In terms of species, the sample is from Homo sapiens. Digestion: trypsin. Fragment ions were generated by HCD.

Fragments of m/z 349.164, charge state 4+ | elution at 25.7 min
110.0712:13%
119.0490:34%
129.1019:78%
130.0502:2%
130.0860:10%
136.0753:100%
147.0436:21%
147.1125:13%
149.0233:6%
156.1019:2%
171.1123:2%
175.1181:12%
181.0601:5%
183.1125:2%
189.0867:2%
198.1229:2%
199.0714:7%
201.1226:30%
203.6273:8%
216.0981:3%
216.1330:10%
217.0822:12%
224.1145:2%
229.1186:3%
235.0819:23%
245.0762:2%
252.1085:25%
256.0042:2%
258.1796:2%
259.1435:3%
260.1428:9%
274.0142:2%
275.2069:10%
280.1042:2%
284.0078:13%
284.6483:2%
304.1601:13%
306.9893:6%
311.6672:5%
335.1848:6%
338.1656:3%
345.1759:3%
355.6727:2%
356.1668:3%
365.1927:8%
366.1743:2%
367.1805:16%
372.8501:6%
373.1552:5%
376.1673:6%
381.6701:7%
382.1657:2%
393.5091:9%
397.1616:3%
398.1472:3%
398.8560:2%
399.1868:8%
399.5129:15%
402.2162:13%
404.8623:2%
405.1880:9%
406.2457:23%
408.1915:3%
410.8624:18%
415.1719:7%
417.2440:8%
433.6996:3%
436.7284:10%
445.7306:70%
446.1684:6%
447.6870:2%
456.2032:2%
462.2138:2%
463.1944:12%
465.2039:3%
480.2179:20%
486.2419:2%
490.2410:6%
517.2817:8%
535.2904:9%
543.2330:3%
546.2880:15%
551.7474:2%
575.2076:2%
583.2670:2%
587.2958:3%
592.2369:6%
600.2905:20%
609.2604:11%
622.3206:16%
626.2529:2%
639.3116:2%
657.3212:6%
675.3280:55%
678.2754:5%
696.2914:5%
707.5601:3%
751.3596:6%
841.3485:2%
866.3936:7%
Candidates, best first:
* YNHIDESEMKK (prob. 0.99)
Molecular formula: C59H92N16O21S
Calculated monoisotopic mass: 1392.6344 Da
Explained intensity: 40%
From protein: Heat shock protein 105 kDa (HSPH1, Q92598)
Position in protein: 740-750
Species: Homo sapiens
Order taken from the database: none
Ion assignments: Imm-H = 110.0712 | y1-18 = 129.1019 | y1-17 = 130.0860 | Imm-Y = 136.0753 | y1 = 147.1125 | y3^2 = 203.6273 | y2-17 = 258.1796 | y4-18^2 = 259.1435 | y2 = 275.2069 | y5^2 = 311.6672 | NHI internal = 365.1927 | HID internal = 366.1743 | y6-18^2 = 367.1805 | y9^3 = 372.8501 | b3-18 = 397.1616 | b3-17 = 398.1472 | y3 = 406.2457 | y10^3 = 410.8624 | b3 = 415.1719 | y7^2 = 433.6996 | NHID internal = 480.2179 | y8^2 = 490.2410 | y4-18 = 517.2817 | y4 = 535.2904 | y5 = 622.3206 | b5-17 = 626.2529 | y6 = 751.3596 | b7-18 = 841.3485 | y7 = 866.3936